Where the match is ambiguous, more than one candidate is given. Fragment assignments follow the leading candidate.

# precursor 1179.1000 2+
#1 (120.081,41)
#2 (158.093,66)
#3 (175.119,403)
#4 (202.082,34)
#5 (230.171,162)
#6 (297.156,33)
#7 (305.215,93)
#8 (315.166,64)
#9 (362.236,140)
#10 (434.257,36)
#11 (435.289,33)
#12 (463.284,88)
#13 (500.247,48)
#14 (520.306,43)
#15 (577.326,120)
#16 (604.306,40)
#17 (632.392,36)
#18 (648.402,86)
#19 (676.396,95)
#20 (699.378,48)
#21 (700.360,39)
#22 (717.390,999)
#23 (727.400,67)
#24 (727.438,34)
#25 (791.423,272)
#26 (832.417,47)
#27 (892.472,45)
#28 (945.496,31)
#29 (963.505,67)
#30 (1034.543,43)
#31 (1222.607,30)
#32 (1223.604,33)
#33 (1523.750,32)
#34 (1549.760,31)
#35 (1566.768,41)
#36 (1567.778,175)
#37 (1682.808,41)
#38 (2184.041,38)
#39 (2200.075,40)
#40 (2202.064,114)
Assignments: 175.119: y1 | 604.306: y5 | 717.390: y6 | 832.417: y7 | 1222.607: y11 | 1566.768: y15 | 362.236: b1 | 463.284: b2 | 520.306: b3 | 577.326: b4 | 676.396: b5 | 791.423: b6 | 892.472: b7 | 963.505: b8 | 1034.543: b9 | 158.093: y1-NH3 | 500.247: y4-NH3 | 699.378: y6-H2O | 700.360: y6-NH3 | 1549.760: y15-NH3 | 945.496: b8-H2O | 435.289: a2 | 648.402: a5 | 202.082: int SN | 297.156: int ISN-H2O | 315.166: int ISN | 120.081: imm F | 305.215: whole tag | 1223.604: y11 isotope
Assignment: [+304.2071]-GTGGVDTAATGSVFDISNLDR
Posterior probability: 99%
Chemical formula: C93[13C]7H162N26[15N]2O37
Theoretical neutral mass: 2356.1831 Da
Mass error: +1.0 ppm
Explained intensity: 80%
Backbone bonds with an ion: 14 of 20
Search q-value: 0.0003
Protein match: Creatine kinase U-type, mitochondrial (Ckmt1, Q5BJT9)
Observed mass: 2356.185 Da
Order not fixed by the main ion series: G11-F14, S17-D20

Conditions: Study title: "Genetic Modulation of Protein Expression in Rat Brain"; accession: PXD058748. The sample was obtained from Rattus norvegicus. Sample conditions: material: whole brain. enzyme=trypsin. Spectra were recorded on Orbitrap Fusion using HCD fragmentation.